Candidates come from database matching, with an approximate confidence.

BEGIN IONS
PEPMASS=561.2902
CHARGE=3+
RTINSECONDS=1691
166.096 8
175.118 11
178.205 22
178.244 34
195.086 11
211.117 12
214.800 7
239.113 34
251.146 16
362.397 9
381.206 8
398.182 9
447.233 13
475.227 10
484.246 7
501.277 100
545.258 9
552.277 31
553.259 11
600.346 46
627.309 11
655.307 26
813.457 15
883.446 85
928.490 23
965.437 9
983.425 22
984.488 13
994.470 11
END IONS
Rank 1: SPADGGGLVDGGVVPQTR
Assignment confidence: good, 90%
Precursor error: +3.4 ppm; Share of listed intensity explained: 46%; Bonds covered: 7 of 17; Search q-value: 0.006; Measured neutral mass: 1680.849 Da
Annotation: 175.118 -> y1 | 251.146 -> y4^2 | 484.246 -> y4-NH3 | 501.277 -> y4 | 600.346 -> y5 | 627.309 -> a8 | 655.307 -> b8 | 813.457 -> y8 | 928.490 -> y9 | 965.437 -> b12-H2O | 983.425 -> b12

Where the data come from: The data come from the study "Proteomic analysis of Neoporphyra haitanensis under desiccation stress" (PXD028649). Source organism: Pyropia haitanensis. Experimental condition: material: thalli; treatment: desiccation to 5% relative water content. Peptides were generated by digestion with trypsin. Mass spectrometer: Orbitrap Fusion Lumos. Fragmentation method: HCD.